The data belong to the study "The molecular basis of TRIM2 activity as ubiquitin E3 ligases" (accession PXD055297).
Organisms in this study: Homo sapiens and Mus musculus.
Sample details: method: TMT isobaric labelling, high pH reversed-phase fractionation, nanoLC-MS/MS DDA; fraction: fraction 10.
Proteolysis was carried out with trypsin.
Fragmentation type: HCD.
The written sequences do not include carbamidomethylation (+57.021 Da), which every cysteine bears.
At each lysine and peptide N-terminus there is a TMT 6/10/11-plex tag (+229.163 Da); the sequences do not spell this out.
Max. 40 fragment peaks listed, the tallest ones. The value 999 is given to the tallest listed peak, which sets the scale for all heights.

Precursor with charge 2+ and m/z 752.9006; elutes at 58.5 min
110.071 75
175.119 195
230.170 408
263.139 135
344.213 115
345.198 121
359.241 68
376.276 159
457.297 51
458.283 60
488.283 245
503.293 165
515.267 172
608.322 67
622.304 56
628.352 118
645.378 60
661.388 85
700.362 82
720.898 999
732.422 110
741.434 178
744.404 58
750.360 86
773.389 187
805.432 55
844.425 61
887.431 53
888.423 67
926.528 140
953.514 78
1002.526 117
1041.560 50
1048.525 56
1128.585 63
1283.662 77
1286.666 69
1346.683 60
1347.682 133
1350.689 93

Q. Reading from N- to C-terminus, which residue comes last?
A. Arginine (R).

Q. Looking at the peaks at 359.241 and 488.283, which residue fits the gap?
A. Taking the difference yields 129.042, in agreement with glutamate (E), residue mass 129.043.

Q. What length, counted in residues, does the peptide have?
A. The peptide has 11 residues.

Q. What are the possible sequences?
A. M(+15.99)SDLIPDEALR
Estimated confidence: very likely

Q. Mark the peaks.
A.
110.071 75 ?
175.119 195 y(1)
230.170 408 tag ion
263.139 135 ?
344.213 115 ?
345.198 121 ?
359.241 68 y(3)
376.276 159 ?
457.297 51 ?
458.283 60 ?
488.283 245 y(4)
503.293 165 ?
515.267 172 b(3)-CH4SO
608.322 67 ?
622.304 56 ?
628.352 118 b(4)-CH4SO
645.378 60 ?
661.388 85 ?
700.362 82 y(6)
720.898 999 prec-CH4SO++
732.422 110 ?
741.434 178 b(5)-CH4SO
744.404 58 ?
750.360 86 ?
773.389 187 ?
805.432 55 b(5)
844.425 61 ?
887.431 53 ?
888.423 67 ?
926.528 140 y(8)
953.514 78 b(7)-CH4SO
1002.526 117 ?
1041.560 50 y(9)
1048.525 56 ?
1128.585 63 y(10)
1283.662 77 ?
1286.666 69 ?
1346.683 60 ?
1347.682 133 ?
1350.689 93 ?

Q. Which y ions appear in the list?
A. y1, y3, y4, y6, y8, y9 and y10.

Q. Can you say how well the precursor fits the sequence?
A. Theory gives m/z 752.8976; the error is then +4.0 ppm.